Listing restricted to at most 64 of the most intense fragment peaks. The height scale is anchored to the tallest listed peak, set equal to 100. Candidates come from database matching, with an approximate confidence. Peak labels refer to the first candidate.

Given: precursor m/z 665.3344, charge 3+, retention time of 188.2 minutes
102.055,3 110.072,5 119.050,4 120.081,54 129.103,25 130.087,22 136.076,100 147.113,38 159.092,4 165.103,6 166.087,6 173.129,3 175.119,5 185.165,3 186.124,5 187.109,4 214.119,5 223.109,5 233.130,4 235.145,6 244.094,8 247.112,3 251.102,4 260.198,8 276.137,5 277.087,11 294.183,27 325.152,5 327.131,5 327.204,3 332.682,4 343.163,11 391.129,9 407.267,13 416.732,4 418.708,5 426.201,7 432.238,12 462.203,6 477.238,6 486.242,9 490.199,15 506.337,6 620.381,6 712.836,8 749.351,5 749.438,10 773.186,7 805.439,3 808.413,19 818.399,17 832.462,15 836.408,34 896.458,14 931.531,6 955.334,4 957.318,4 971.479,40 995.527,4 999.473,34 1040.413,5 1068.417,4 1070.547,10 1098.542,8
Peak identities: y1 +K 147.11 | y2 +F 294.18 | y3 +L 407.27 | y4 +V 506.34 | y5 +N 620.38 | y7 +M(+15.99)E 896.46 | y8 +V 995.53 | b2 +FQ 276.14 | b3 +R 432.24 | b7 836.41 | b7++ 418.71 | b8 +Y 999.47 | b9 +V 1098.54 | y1-H2O 129.10 | y1-NH3 130.09 | y7-CH4SO 832.46 | y8-CH4SO 931.53 | b7-H2O 818.40 | a7 808.41 | a8 971.48 | a9 1070.55 | int(NV-CO) 186.12 | int(NV) 214.12 | int(SY-CO) 223.11 | int(EN) 244.09 | int(VM(+15.99)) 247.11 | int(SY) 251.10 | int(M(+15.99)E) 277.09 | int(ENV-H2O) 325.15 | int(NVL) 327.20 | int(ENV) 343.16 | int(M(+15.99)EN) 391.13 | int(VM(+15.99)EN) 490.20 | imm. E 102.06 | imm. F 120.08 | imm. Y 136.08
Match: FQRPYGSYVM(+15.99)ENVLFK (0.99)
Modified residues: oxidation on M10
Theoretical neutral mass: 1992.9768 Da
Share of listed intensity explained: 80%
Measured neutral mass: 1992.981 Da
Stretches of unproven order: F1-Q2, P4-S7, M10-E11

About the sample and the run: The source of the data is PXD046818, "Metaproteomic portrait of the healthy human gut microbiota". Recorded for this sample: organism: human gut metagenome; material: feces; clinical group: healthy. The peptides come from proteins digested with trypsin. MS2 spectra: HCD, acquired on orbitrap.